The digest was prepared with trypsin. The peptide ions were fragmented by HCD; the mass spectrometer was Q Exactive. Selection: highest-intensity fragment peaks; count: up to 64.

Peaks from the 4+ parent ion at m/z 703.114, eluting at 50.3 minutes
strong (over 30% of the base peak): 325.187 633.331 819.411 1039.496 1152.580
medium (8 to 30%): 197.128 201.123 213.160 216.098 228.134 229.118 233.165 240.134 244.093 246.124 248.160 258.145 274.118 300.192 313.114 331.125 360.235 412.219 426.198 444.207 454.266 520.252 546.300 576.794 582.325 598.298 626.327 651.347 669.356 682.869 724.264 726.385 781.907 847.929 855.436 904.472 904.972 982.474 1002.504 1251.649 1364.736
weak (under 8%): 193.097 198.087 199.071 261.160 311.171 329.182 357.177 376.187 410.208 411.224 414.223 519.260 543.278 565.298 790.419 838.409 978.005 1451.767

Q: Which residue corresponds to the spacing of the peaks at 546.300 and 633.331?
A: gap=87.031; residue=serine (S); residue mass=87.032

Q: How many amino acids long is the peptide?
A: Peptide length = 24 residues.

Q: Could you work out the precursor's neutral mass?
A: First m/z − 1.00728, then × 4: 2808.427 Da.

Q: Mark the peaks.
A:
mz,ion
1039.50,y_9
1152.58,y_10
633.33,y_6
819.41,y_7
325.19,internal-PVQ
1251.65,y_11
855.44,b_7
982.47,y_8
201.12,internal-SL
240.13,b_2-H2O
546.30,y_5
576.79,y_10++
1002.50,b_8
313.11,internal-DQS-H2O
669.36,b_6
360.24,y_3
244.09,internal-DQ
520.25,y_9++
258.15,b_2
274.12,internal-SW
454.27,b_4
233.17,internal-FL-CO
582.33,b_5
213.16,internal-LV
300.19,internal-SLV
412.22,internal-PVQS
197.13,internal-PV
229.12,internal-LD
331.13,internal-DQS
626.33,y_11++
726.39,y_13++
246.12,internal-SW-CO
847.93,y_15++
651.35,b_6-H2O
904.97,y_16++ 13C
216.10,internal-QS
781.91,y_14-NH3++
682.87,y_12++
598.30,internal-PVQSW
228.13,internal-VQ
444.21,internal-LDQS
1364.74,y_12
904.47,y_16++
261.16,internal-FL
198.09,internal-QS-H2O
790.42,y_14++
329.18,internal-QSL
978.01,y_17++
1451.77,y_13
376.19,internal-FLD
357.18,internal-LDQ
410.21,y_7++
838.41,b_7-NH3
311.17,internal-QSL-H2O
565.30,b_5-NH3

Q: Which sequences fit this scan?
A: KEPVQSWFLDQSLVLGYWSGEGKR
Probability correct: 0.99

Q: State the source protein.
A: Aminotransferase class-V (VSAL_I0445, B6ELR7), residues 221 to 244.

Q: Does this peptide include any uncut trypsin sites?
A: n = 2; after K1 and K23.

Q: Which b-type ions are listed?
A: b2, b4, b5, b6, b7 and b8.

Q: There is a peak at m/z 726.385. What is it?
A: The signal at m/z 726.385 is annotated y_13++: the last 13 residues (SLVLGYWSGEGKR), charge 2+.